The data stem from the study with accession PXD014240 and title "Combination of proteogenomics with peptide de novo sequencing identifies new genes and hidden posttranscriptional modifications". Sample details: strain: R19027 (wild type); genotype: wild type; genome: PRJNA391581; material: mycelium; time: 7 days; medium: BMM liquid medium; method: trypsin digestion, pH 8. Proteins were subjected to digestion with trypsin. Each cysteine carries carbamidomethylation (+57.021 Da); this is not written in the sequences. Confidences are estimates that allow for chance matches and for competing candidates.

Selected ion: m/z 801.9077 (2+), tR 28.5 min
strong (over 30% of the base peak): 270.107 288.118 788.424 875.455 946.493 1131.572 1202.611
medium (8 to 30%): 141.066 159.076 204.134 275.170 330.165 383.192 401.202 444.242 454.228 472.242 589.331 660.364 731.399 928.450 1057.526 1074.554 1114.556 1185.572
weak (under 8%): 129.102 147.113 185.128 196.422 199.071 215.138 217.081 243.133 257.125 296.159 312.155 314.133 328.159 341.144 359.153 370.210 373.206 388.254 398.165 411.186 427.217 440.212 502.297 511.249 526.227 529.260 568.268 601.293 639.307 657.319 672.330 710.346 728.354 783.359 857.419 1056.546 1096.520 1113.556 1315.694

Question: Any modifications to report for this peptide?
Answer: No, none.

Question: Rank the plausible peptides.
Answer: ASELAGQASGAASNIAGK
Confidence: 0.99

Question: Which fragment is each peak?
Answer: y13 1131.572, y11 946.493, y10 875.455, y14 1202.611, b3-H2O 270.107, y9 788.424, b3 288.118, b4 401.202, y3 275.170, y7 660.364, y6 589.331, y2 204.134, b5 472.242, y13-NH3 1114.556, b5-H2O 454.228, y12 1074.554, SEL internal 330.165, y12-NH3 1057.526, b4-H2O 383.192, y8 731.399, a5 444.242, b2-H2O 141.066, b2 159.076, y14-NH3 1185.572, y5 502.297, y4 388.254, b7-H2O 639.307, b8 728.354, a4 373.206, b7 657.319, AGQ internal 257.125, EL internal 243.133, b8-H2O 710.346, SEL-H2O internal 312.155, SE internal 217.081, b6-H2O 511.249, LA internal 185.128, b6 529.260, y12-H2O 1056.546, y1-H2O 129.102, y1 147.113, SE-H2O internal 199.071, EL-CO internal 215.138, AGQA internal 328.159, y13-H2O 1113.556, LAGQ internal 370.210, y15 1315.694